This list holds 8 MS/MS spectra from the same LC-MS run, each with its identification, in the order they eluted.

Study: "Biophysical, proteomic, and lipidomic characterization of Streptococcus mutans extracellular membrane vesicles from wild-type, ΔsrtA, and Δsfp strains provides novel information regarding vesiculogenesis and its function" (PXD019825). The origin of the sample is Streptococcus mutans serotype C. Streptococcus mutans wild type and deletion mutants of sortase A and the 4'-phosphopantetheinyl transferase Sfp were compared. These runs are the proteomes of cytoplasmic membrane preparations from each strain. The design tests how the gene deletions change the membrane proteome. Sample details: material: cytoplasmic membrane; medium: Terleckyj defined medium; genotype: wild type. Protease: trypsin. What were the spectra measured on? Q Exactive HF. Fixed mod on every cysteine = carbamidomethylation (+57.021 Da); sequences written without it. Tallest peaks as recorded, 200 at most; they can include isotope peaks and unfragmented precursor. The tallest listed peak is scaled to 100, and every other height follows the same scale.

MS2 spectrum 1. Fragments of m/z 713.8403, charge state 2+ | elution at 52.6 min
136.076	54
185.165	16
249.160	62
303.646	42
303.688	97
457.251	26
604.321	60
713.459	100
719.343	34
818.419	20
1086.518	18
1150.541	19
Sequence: YIANM(ox)VDFPNAR
Reliability: fairly confident
Close rivals: -
Mods: oxidation on M5
Share of listed intensity explained: 50%
Bonds covered: 5 of 11
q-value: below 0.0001
Observed mass: 1425.666 Da
Order not shown by the fragments: Y1-I2, A3-M5, P9-R12
Interpreted peaks: y4 (457.251); y5 (604.321); y6 (719.343); y7 (818.419); y10 (1150.541); a2 (249.160); imm. Y (136.076)

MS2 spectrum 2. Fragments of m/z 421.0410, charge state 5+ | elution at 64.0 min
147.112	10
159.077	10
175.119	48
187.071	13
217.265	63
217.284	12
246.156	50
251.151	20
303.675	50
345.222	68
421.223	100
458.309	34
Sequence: LHDLHKESILAVTGEIVAR
Reliability: fairly confident
Close rivals: -
Mods: none
Share of listed intensity explained: 51%
Bonds covered: 5 of 18
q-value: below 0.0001
Observed mass: 2100.169 Da
Order not shown by the fragments: L1-H2, D3-E15
Interpreted peaks: y1 (175.119); y2 (246.156); y3 (345.222); y4 (458.309); b2 (251.151); int. TG (159.077); int. GE (187.071)

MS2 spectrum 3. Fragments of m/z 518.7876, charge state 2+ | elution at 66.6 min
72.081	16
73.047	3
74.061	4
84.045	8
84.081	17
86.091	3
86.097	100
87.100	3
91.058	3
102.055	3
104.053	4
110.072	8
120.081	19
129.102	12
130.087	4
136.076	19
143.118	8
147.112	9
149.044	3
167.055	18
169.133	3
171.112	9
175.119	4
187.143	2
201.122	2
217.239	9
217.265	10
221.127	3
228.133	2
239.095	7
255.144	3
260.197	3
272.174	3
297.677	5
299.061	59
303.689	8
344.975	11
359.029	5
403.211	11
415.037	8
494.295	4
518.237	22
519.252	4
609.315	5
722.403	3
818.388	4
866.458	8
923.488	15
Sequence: LGGSLDSFIK
Reliability: confident
Close rivals: -
Mods: none
Share of listed intensity explained: 45%
Bonds covered: 8 of 9
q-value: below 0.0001
Observed mass: 1035.561 Da
Order not shown by the fragments: S7-F8
Interpreted peaks: y1 (147.112); y2 (260.197); y4 (494.295); y5 (609.315); y6 (722.403); y8 (866.458); y9 (923.488); b2 (171.112); b3 (228.133); y1-H2O (129.102); y1-NH3 (130.087); a2 (143.118); int. SL (201.122); imm. K-NH3 (84.081); imm. L/I (86.097); imm. F (120.081); imm. L/I isotope (87.100)

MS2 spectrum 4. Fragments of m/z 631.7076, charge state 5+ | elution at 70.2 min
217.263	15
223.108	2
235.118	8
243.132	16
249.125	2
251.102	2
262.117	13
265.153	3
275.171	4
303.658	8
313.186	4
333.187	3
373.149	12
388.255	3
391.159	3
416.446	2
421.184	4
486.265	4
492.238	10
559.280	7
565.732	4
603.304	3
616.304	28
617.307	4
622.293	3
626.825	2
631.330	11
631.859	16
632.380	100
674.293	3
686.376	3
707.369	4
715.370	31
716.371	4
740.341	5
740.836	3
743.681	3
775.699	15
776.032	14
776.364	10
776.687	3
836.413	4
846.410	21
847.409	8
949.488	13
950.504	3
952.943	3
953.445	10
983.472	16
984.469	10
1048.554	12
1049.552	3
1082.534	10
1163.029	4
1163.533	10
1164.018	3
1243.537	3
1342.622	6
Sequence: NVIEFNIPHADHGSENQGIVHMVGPETGR
Reliability: fairly confident
Close rivals: -
Mods: none
Share of listed intensity explained: 51%
Bonds covered: 11 of 28
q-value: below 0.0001
Observed mass: 3153.502 Da
Order not shown by the fragments: N1-F5, N6-I7, P8-D11, H12-Q17, G18-I19, P25-E26, T27-R29
Interpreted peaks: y3 (333.187); y5 (559.280); y6 (616.304); y7 (715.370); y8 (846.410); y9 (983.472); y9^2+ (492.238); y10 (1082.534); y12^2+ (626.825); y18^2+ (952.943); y22^2+ (1163.029); y22^3+ (775.699); b5 (603.304); y4-NH3^2+ (223.108); int. PH (235.118); int. IE (243.132); int. FN (262.117); int. EFN-H2O (373.149); int. EFN (391.159); int. PHAD (421.184); y6 isotope (617.307); y7 isotope (716.371); y22^3+ isotope (776.032); y22^3+ 2nd isotope (776.364); y8 isotope (847.409); y9 isotope (984.469); y22^2+ isotope (1163.533)

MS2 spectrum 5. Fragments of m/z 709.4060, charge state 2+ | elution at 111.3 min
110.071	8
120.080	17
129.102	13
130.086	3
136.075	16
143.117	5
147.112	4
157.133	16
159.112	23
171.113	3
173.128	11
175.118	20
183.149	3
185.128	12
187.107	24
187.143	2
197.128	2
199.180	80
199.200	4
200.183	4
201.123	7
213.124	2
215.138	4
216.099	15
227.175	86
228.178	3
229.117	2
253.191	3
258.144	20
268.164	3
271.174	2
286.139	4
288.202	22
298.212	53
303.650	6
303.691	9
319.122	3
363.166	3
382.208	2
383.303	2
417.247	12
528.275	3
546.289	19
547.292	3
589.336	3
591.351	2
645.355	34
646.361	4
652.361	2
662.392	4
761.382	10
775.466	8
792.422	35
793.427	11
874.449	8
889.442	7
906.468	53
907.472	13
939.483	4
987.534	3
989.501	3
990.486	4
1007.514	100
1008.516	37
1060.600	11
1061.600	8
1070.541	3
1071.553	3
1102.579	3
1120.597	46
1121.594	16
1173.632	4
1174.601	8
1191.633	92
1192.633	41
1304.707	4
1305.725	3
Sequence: LLALTNFVEELR
Reliability: confident
Close rivals: -
Mods: none
Share of listed intensity explained: 79%
Bonds covered: 11 of 11
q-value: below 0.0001
Observed mass: 1416.797 Da
Order not shown by the fragments: none
Interpreted peaks: y1 (175.118); y2 (288.202); y3 (417.247); y4 (546.289); y5 (645.355); y6 (792.422); y7 (906.468); y8 (1007.514); y9 (1120.597); y10 (1191.633); y11 (1304.707); b2 (227.175); b3 (298.212); y2-NH3 (271.174); y4-H2O (528.275); y7-NH3 (889.442); y8-H2O (989.501); y8-NH3 (990.486); y9-H2O (1102.579); y10-H2O (1173.632); y10-NH3 (1174.601); a2 (199.180); int. LA-CO (157.133); int. LA (185.128); int. LT-CO (187.143); int. LT-H2O (197.128); int. VE-CO (201.123); int. LT (215.138); int. TN (216.099); int. VE (229.117); int. TNF (363.166); imm. F (120.080); a2 isotope (200.183); b2 isotope (228.178); y4 isotope (547.292); y5 isotope (646.361); y6 isotope (793.427); y7 isotope (907.472); y8 isotope (1008.516); y9 isotope (1121.594); y10 isotope (1192.633)

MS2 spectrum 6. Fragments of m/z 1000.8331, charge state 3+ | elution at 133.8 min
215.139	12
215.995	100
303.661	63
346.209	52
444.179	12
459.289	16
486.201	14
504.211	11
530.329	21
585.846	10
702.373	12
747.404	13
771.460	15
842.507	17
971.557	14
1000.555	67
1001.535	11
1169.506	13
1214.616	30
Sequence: QYQTLLSYDGVELEFDQEALQAIAQK
Reliability: fairly confident
Close rivals: -
Mods: none
Share of listed intensity explained: 40%
Bonds covered: 8 of 25
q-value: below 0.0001
Observed mass: 2999.477 Da
Order not shown by the fragments: Q1-L6, S7-F15, D16-Q17, L20-Q21, A24-K26
Interpreted peaks: y3 (346.209); y4 (459.289); y5 (530.329); y7 (771.460); y8 (842.507); y9 (971.557); y11 (1214.616); b6 (747.404); b4-NH3 (504.211); int. TL (215.139)

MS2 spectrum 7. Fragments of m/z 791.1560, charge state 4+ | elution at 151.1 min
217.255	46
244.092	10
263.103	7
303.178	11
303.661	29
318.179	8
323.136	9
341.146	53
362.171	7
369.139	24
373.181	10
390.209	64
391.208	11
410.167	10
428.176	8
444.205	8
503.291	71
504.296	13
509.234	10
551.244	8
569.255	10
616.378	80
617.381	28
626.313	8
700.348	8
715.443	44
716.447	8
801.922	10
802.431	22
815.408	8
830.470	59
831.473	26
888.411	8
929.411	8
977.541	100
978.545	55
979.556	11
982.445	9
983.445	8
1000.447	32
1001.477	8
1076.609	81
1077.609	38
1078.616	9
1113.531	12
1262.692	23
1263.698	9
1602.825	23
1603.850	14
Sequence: EAGEVTLNDAIFGIEPNESVVFDVIISQR
Reliability: confident
Close rivals: -
Mods: none
Share of listed intensity explained: 86%
Bonds covered: 14 of 28
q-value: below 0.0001
Observed mass: 3160.595 Da
Order not shown by the fragments: E1-L7, N8-D9, F12-E15, P16-E18, S19-V20, Q28-R29
Interpreted peaks: y2 (303.178); y3 (390.209); y4 (503.291); y5 (616.378); y6 (715.443); y7 (830.470); y8 (977.541); y9 (1076.609); y11 (1262.692); y14 (1602.825); y14^2+ (801.922); b7 (700.348); b9 (929.411); b10 (1000.447); b11 (1113.531); y3-NH3 (373.181); b4-H2O (369.139); b6-H2O (569.255); b10-H2O (982.445); int. NE (244.092); int. FD (263.103); int. IFG (318.179); int. EPN-H2O (323.136); int. EPN (341.146); int. VFD (362.171); int. PNES (428.176); int. TLND (444.205); int. PNESVV (626.313); y3 isotope (391.208); y4 isotope (504.296); y5 isotope (617.381); y6 isotope (716.447); y7 isotope (831.473); y8 isotope (978.545); y8 2nd isotope (979.556); b10-H2O isotope (983.445); y9 isotope (1077.609); y9 2nd isotope (1078.616); y11 isotope (1263.698)

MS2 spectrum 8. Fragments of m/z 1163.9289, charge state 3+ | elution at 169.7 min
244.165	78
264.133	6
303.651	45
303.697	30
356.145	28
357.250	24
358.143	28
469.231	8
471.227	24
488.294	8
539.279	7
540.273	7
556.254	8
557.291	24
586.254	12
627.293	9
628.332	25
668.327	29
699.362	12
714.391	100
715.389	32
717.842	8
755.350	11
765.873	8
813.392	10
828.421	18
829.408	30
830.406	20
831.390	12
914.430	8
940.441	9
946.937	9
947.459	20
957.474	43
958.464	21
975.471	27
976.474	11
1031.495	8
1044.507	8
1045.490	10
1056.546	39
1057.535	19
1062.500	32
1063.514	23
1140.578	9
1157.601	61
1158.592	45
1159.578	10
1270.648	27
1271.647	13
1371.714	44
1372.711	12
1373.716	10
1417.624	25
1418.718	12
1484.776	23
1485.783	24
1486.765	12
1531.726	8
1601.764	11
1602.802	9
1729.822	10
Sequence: DAEKLAAEFSPEELAQYILTLTVQDPEMLPK
Reliability: confident
Close rivals: -
Mods: none
Share of listed intensity explained: 76%
Bonds covered: 23 of 30
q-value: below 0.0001
Observed mass: 3488.765 Da
Order not shown by the fragments: D1-L5, P26-E27, P30-K31
Interpreted peaks: y2 (244.165); y3 (357.250); y4 (488.294); y6 (714.391); y7 (829.408); y8 (957.474); y9 (1056.546); y10 (1157.601); y11 (1270.648); y12 (1371.714); y13 (1484.776); b5 (557.291); b6 (628.332); b7 (699.362); b8 (828.421); b9 (975.471); b10 (1062.500); b11 (1159.578); b13 (1417.624); b14^2+ (765.873); b15 (1601.764); b16 (1729.822); b17^2+ (946.937); y8-NH3 (940.441); y10-NH3 (1140.578); b5-H2O (539.279); b5-NH3 (540.273); b9-NH3 (958.464); b10-H2O (1044.507); b10-NH3 (1045.490); int. PEE (356.145); int. PEM (358.143); int. PEEL (469.231); int. PEML (471.227); int. PEELAQ (668.327); y6 isotope (715.389); y7 isotope (830.406); b9 isotope (976.474); y11 isotope (1271.647); y12 isotope (1372.711); y12 2nd isotope (1373.716); y13 isotope (1485.783)